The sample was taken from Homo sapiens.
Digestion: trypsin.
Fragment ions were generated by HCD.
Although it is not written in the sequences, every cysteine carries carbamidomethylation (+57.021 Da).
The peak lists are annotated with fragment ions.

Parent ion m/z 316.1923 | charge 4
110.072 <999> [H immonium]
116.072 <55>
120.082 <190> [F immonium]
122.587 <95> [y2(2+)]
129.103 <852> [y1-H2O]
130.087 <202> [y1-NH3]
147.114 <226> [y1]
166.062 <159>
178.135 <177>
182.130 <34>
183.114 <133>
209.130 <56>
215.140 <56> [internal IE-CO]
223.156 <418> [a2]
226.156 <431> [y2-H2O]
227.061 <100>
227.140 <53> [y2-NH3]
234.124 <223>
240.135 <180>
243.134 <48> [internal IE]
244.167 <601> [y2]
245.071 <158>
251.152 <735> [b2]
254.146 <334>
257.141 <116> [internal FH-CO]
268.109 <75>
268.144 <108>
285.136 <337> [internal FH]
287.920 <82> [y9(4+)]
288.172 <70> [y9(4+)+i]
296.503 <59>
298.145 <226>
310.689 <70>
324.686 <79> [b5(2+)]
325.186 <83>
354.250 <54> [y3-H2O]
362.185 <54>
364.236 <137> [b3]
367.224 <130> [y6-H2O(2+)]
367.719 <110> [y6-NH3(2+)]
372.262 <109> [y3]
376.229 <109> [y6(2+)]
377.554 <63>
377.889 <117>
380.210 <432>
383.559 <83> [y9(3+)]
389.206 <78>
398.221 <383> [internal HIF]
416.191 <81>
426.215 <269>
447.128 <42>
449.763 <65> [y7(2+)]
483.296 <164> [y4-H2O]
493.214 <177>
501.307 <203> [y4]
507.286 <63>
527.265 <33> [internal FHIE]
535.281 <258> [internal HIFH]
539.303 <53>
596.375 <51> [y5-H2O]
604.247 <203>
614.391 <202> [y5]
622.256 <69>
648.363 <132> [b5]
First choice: LHIFHIEKPK
Est. probability: 0.99
Modifications: none
Precursor error: +4.6 ppm
Bonds covered: 9 of 9
Protein: Serpin B10 (SERPINB10, P48595)
Protein's organism: Homo sapiens